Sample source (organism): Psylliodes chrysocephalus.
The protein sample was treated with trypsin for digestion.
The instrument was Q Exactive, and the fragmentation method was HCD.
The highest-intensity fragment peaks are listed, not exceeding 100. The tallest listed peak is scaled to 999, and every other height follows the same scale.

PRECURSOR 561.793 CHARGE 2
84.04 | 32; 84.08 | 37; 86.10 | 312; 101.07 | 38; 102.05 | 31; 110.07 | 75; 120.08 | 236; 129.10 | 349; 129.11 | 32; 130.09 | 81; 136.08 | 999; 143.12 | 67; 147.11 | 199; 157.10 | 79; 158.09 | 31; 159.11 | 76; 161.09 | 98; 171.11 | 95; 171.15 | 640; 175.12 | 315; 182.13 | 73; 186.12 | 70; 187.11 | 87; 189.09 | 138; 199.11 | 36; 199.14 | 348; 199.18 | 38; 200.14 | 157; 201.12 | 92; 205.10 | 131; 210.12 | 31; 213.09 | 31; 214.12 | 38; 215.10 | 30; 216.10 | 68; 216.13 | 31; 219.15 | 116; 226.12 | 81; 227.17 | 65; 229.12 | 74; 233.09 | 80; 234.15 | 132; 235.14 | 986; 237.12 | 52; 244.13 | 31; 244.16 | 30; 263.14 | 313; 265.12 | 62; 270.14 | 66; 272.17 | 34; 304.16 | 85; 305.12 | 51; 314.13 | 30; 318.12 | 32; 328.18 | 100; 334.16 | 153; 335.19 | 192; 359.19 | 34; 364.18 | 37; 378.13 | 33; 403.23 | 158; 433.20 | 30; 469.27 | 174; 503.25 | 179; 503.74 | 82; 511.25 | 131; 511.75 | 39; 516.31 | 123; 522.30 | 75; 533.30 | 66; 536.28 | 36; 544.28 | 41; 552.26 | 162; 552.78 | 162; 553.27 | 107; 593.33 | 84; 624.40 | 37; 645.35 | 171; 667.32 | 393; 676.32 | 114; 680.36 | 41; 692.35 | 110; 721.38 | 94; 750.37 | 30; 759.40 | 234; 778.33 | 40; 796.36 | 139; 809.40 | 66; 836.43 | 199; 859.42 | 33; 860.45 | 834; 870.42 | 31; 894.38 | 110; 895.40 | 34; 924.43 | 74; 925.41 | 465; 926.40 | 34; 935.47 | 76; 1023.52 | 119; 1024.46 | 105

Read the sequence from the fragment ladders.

From precursor m/z 561.793 and charge 2+, the neutral mass comes to 1121.571 Da.

Starting from water plus a proton (19.018), the y series reads from the C-terminus:
y1 175.12: +156.10 = R
y2 304.16: +129.04 = E
y3 403.23: +99.07 = V
y4 516.31: +113.08 = L/I
y5 645.35: +129.04 = E
y6 759.40: +114.05 = N
y7 860.45: +101.05 = T
y8 1023.52: +163.07 = Y
Mass difference, last y ion to MH+: 99.06 = V

Reading from the N-terminal end, the b series starts at a proton (1.007):
b2 263.14: +262.13 = a gap (could be V + Y, in either order)
b3 364.18: +101.04 = T

The matched peptide reads VYTNELVER and has a calculated mass of 1121.572 Da. Caveat: nothing in these steps tells L from I.

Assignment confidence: confident, 99%
Fragment ions:
84.04  imm E-H2O
86.10  imm L/I
102.05  imm E
129.11  imm R
136.08  imm Y
158.09  y1-NH3
175.12  y1
235.14  a2
263.14  b2
304.16  y2
364.18  b3
403.23  y3
503.25  y8-H2O++
503.74  y8-NH3++
516.31  y4
553.27  prec-NH3++
645.35  y5
759.40  y6
860.45  y7
1023.52  y8